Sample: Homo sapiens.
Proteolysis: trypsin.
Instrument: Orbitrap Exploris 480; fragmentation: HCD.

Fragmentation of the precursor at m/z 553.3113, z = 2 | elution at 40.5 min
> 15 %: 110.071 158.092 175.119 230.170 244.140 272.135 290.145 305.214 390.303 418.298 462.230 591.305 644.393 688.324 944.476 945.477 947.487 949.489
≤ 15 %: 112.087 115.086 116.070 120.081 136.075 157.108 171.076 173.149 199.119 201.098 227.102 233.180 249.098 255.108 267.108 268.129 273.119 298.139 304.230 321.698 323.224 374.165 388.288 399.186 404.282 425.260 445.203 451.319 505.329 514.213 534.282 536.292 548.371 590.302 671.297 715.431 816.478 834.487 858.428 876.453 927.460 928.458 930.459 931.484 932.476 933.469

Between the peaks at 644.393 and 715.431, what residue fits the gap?
Observed 71.038, residue mass 71.037, matched to alanine (A).

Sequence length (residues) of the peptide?
Length: 7 residues.

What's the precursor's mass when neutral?
A neutral mass of 1104.608 Da follows from (m/z − 1.00728) × 2.

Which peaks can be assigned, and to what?
175.119 y1 +R | 290.145 y2 +N(deam) | 462.230 y4 +AT | 688.324 y6 +PE | 418.298 b1 +(tmtpro)-I | 644.393 b3 +PE | 715.431 b4 +A | 816.478 b5 +T | 157.108 y1-H2O | 158.092 y1-NH3 | 272.135 y2-H2O | 273.119 y2-NH3 | 374.165 y3-NH3 | 445.203 y4-NH3 | 671.297 y6-NH3 | 390.303 a1 | 227.102 PE internal | 298.139 PEA internal | 399.186 PEAT internal | 514.213 PEATN(deam) internal | 112.087 imm R-NH3 | 305.214 intact tag

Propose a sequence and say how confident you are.
(tmtpro)-IPEATN(deam)R [high, 98%]

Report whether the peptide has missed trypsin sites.
Zero.

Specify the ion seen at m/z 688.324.
The ion y6 accounts for m/z 688.324: the last 6 residues (PEATNR), charge 1+.